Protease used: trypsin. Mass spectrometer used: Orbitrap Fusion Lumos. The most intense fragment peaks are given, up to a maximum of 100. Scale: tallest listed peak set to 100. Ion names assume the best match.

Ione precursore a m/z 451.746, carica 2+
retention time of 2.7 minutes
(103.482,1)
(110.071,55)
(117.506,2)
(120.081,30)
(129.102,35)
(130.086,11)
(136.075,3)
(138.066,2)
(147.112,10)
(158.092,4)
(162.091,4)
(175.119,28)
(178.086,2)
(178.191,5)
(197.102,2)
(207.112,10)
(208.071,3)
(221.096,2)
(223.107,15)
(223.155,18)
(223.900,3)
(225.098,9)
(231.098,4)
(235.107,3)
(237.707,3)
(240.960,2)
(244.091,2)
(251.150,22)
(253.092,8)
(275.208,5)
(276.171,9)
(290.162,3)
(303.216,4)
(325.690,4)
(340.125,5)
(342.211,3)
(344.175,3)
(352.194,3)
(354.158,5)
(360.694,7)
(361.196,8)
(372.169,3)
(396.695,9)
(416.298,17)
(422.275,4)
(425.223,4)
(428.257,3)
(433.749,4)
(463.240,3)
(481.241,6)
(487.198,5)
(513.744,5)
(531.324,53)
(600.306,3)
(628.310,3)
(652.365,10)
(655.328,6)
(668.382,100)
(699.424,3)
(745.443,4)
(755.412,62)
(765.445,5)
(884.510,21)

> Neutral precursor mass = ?
Subtract 1.00728 from the m/z and multiply the result by 2: 901.477 Da.

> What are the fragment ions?
y1+ 175.119, y2+ 303.216, y3+ 416.298, y4+ 531.324, y5+ 668.382, y6+ 755.412, b2+ 235.107, b3+ 372.169, b4+ 487.198, y1-NH3+ 158.092, y5-H2O++ 325.690, b3-H2O+ 354.158, a2+ 207.112, a3+ 344.175, int(SH-CO) 197.102, int(SH) 225.098, int(HD) 253.092, int(SHD) 340.125, H immonium 110.071, F immonium 120.081

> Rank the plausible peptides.
FSHDLKR
Estimated probability: 99%
Runners-up: -

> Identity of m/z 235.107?
m/z 235.107 is b2+: the first 2 residues (FS), charge 1+.